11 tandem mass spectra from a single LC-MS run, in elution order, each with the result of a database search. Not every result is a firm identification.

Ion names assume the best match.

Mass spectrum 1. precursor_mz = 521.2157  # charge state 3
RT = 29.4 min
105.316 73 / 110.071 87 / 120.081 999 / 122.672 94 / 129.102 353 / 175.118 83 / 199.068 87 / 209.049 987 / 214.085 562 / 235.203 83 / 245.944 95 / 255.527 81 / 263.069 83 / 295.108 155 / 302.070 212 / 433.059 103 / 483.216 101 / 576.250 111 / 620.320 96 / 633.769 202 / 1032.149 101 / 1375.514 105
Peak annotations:
F immonium	120.081
y1	175.118
b2	295.108
y8^2+	483.216
y10^2+	576.250
y5	620.320
y11^2+	633.769
Hits:
- FM[+15.9949]DGESEEGKEMR at M+1: 0.90

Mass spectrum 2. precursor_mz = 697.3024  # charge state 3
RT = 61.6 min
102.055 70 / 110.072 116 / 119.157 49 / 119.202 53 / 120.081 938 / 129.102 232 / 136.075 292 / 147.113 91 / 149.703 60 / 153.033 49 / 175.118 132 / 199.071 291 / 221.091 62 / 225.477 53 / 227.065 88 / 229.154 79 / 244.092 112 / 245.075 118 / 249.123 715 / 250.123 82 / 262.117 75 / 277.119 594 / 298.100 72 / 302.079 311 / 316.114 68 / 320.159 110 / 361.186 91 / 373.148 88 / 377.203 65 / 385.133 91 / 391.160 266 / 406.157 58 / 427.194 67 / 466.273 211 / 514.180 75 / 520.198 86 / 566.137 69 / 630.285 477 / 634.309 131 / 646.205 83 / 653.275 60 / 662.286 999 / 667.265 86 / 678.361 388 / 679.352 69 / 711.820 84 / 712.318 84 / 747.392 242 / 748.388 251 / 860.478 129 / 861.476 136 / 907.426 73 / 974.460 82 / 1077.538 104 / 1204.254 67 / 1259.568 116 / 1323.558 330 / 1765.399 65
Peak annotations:
E immonium	102.055
F immonium	120.081
Y immonium	136.075
y1	175.118
EN internal	244.092
a2	249.123
NF internal	262.117
b2	277.119
NFV internal	361.186
ENF-H2O internal	373.148
ENF internal	391.160
b3	406.157
y3	466.273
b4	520.198
y11-CH4SO^2+	630.285
y11-H2O^2+	653.275
y11^2+	662.286
b5	667.265
y5	678.361
y12^2+	711.820
y12^2+ 13C	712.318
y7	907.426
y11-CH4SO	1259.568
y11	1323.558
Hits:
- FEENFVPGM[+15.9949]DNDPDKYR at M+1: 0.95

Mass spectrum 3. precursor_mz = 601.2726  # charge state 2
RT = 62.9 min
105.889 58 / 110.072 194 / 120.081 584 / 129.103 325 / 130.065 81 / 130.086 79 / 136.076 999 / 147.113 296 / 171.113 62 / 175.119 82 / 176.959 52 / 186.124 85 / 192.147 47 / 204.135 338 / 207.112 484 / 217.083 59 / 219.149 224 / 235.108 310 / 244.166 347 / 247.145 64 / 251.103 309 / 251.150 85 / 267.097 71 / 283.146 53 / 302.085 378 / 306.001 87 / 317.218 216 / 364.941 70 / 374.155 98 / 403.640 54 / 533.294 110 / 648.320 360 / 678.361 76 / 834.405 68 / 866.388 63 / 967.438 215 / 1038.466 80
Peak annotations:
y1-H2O	129.103
y1-NH3	130.086
Y immonium	136.076
y1	147.113
LG internal	171.113
y2-H2O	186.124
y2	204.135
a2	207.112
SE internal	217.083
b2	235.108
y3	317.218
y5	533.294
y6	648.320
y7	866.388
y8	967.438
y9	1038.466
Hits:
- YATW[+31.9898]DSELGK: 0.90

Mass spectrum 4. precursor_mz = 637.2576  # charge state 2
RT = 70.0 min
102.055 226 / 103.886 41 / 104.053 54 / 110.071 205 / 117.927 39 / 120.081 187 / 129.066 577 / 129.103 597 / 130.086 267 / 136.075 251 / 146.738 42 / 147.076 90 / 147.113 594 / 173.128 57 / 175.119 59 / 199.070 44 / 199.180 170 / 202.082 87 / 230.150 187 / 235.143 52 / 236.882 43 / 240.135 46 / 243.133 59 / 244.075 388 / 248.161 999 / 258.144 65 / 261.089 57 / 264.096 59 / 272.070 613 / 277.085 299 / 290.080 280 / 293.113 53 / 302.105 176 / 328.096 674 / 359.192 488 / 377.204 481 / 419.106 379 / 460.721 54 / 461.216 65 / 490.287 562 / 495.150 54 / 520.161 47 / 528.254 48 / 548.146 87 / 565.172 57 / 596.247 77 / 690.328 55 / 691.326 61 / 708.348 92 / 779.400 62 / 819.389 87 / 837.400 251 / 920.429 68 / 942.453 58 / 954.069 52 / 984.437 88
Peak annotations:
a1	102.055
M immonium	104.053
y1-H2O	129.103
y1-NH3	130.086
y1	147.113
y2-H2O	230.150
LE internal	243.133
y2	248.161
b2-H2O	272.070
M[+15.9949]E internal	277.085
b2	290.080
y3-H2O	359.192
y3	377.204
b3-H2O	419.106
y4	490.287
b4-H2O	548.146
y5-NH3	691.326
y6-H2O	819.389
y6	837.400
y7	984.437
Hits:
- EC[+57.0215]M[+15.9949]EW[+31.9898]LETK: 0.90

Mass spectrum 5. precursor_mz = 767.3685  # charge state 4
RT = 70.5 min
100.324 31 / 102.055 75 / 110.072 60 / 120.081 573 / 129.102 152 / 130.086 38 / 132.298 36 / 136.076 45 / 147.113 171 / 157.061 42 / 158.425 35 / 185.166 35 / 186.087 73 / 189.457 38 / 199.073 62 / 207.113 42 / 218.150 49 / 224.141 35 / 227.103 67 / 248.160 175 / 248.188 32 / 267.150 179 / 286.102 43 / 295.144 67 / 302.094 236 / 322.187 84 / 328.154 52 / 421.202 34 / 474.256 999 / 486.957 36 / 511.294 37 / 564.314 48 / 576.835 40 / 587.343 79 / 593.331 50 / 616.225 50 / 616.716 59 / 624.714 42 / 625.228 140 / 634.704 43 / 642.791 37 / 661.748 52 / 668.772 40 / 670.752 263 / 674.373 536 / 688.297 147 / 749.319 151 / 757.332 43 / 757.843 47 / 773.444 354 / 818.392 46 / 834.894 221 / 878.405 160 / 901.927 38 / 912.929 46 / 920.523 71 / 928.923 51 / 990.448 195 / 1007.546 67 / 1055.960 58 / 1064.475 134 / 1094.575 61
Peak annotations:
E immonium	102.055
H immonium	110.072
F immonium	120.081
y1-H2O	129.102
y1-NH3	130.086
y1	147.113
PE internal	227.103
y2	248.160
b3	322.187
y4	474.256
b5	564.314
y5	587.343
y6	674.373
y7	773.444
b16^2+	834.894
b17^2+	878.405
b18-H2O^2+	912.929
y8	920.523
y9	1007.546
b21-H2O^2+	1064.475
y10	1094.575
Hits:
- ALHLEVKGEEDSSSGESSESSFVSIPETK at M+1: 0.90

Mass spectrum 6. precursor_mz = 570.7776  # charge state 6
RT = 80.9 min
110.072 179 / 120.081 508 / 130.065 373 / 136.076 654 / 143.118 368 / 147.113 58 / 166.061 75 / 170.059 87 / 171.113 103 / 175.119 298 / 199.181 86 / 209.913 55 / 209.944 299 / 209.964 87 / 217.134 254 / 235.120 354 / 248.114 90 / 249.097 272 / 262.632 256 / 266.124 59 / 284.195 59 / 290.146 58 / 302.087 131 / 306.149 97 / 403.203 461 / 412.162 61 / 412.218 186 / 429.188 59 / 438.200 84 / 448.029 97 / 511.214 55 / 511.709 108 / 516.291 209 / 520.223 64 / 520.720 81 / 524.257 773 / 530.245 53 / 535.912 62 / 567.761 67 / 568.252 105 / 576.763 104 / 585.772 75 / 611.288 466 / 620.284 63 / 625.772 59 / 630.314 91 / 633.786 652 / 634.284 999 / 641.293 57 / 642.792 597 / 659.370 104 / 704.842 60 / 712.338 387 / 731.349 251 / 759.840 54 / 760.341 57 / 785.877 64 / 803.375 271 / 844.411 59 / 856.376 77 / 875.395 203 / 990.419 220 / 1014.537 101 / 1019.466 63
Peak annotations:
H immonium	110.072
F immonium	120.081
Y immonium	136.076
GI-CO internal	143.118
GI internal	171.113
y1	175.119
HP internal	235.120
b2-H2O	248.114
b2-NH3	249.097
y4^2+	262.632
b2	266.124
GII internal	284.195
y2	290.146
y5^2+	306.149
b3-NH3	412.162
PSIN internal	412.218
b3	429.188
y7^2+	438.200
b9-H2O^2+	520.223
b9-NH3^2+	520.720
y4	524.257
y14^3+	535.912
b10-H2O^2+	576.763
b10^2+	585.772
y5	611.288
y17^3+	630.314
b11-H2O^2+	633.786
b11-NH3^2+	634.284
b11^2+	642.792
y6	712.338
y14^2+	803.375
y7	875.395
y8	990.419
Hits:
- QHYYGSHPSINPFGIIPHGPNIDYTSPHDR at M+3: 0.90

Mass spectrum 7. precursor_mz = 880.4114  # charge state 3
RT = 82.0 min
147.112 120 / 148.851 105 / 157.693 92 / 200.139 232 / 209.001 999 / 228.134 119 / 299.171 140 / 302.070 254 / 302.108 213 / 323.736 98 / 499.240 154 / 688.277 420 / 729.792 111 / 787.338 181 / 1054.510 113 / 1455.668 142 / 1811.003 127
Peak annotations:
y1	147.112
a2	200.139
b2	228.134
b3	299.171
y8^2+	499.240
y5	688.277
y6	787.338
y9	1054.510
b13	1455.668
Hits:
- NLALMTHVTTDEEEGPLVAM[+15.9949]C[+57.0215]YK at M+1: 0.90

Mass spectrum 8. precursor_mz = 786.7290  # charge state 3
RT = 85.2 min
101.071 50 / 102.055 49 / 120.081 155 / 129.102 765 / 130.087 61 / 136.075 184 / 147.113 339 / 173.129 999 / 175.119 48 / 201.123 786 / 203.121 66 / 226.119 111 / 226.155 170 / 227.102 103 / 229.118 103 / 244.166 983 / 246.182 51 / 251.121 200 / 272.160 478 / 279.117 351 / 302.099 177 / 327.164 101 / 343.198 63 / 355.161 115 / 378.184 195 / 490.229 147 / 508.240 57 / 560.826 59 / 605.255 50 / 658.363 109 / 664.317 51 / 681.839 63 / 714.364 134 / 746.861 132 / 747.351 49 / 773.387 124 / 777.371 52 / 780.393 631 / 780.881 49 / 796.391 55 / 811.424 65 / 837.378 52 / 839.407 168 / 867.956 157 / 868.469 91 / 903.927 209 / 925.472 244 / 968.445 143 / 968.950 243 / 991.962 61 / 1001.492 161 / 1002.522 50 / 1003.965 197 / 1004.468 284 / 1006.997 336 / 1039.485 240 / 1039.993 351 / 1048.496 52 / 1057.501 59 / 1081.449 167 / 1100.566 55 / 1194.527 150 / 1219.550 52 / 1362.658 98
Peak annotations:
a1	102.055
F immonium	120.081
y1-H2O	129.102
y1-NH3	130.087
Y immonium	136.075
y1	147.113
y2-H2O	226.155
y2	244.166
b3-H2O	327.164
b8^2+	490.229
b4	508.240
y9^2+	560.826
b5-H2O	605.255
y17^3+	714.364
parent-H2O^3+	780.393
y13^2+	811.424
y14^2+	867.956
y15^2+	925.472
b16-H2O^2+	991.962
y16^2+	1006.997
b17-H2O^2+	1048.496
b17^2+	1057.501
Hits:
- ESKYDINEEELRPYFSLPK at M+1: 0.90

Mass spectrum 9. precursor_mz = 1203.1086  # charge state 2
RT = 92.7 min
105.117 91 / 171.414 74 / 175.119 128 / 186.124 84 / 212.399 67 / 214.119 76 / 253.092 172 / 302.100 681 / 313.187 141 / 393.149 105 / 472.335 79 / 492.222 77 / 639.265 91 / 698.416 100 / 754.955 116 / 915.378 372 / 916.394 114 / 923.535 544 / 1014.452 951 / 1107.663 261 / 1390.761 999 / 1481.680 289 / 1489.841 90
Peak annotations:
y1	175.119
b2	253.092
b4-H2O	393.149
b5-H2O	492.222
b6	639.265
y6	698.416
b8	915.378
y8	923.535
b9	1014.452
y10	1107.663
y13	1390.761
b14	1481.680
y14	1489.841
Hits:
- HDGTVEFEVPADAIPQPIVVDR at M+1: 0.90

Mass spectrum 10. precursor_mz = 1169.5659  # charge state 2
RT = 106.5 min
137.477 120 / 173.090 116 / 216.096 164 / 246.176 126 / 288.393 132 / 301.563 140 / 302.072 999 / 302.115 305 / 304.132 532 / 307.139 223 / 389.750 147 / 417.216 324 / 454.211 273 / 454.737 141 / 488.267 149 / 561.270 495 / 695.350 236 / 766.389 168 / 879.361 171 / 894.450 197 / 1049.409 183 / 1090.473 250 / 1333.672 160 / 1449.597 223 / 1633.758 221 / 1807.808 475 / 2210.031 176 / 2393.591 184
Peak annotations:
b2	173.090
b3	304.132
b4	417.216
y5	695.350
y6	766.389
y7	894.450
y10	1333.672
y13	1633.758
y15	1807.808
Hits:
- TAMLISSEGNYYLQASQFWK at M+1: 0.90

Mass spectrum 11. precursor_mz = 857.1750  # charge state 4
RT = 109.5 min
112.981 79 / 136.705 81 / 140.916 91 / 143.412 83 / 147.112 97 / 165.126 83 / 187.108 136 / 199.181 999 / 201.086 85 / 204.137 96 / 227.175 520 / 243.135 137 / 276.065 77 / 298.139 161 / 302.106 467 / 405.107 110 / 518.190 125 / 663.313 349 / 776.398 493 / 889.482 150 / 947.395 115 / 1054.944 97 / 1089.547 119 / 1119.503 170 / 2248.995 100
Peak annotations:
y1	147.112
a2	199.181
AE internal	201.086
b2	227.175
EL internal	243.135
C[+57.0215]D internal	276.065
C[+57.0215]DE internal	405.107
LC[+57.0215]DE internal	518.190
y5	663.313
y6	776.398
y7	889.482
y9	1089.547
Hits:
- LLC[+57.0215]DELLSSSLVHQHLEQC[+57.0215]AEAIIEMQQK at M+3: 0.55
- another sequence or form: 0.45

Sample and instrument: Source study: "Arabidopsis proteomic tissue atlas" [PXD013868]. The material is from Arabidopsis thaliana. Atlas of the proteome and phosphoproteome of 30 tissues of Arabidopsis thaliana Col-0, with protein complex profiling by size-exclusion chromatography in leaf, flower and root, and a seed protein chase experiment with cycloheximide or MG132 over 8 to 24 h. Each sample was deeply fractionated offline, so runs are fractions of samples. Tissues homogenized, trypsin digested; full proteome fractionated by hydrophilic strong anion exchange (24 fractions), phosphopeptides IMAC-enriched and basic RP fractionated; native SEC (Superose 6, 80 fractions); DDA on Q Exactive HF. Experimental condition: strain: Columbia-0; genotype: wild type. Digestion protease: trypsin. The measurements used Q Exactive HF as the mass spectrometer and HCD for fragmentation.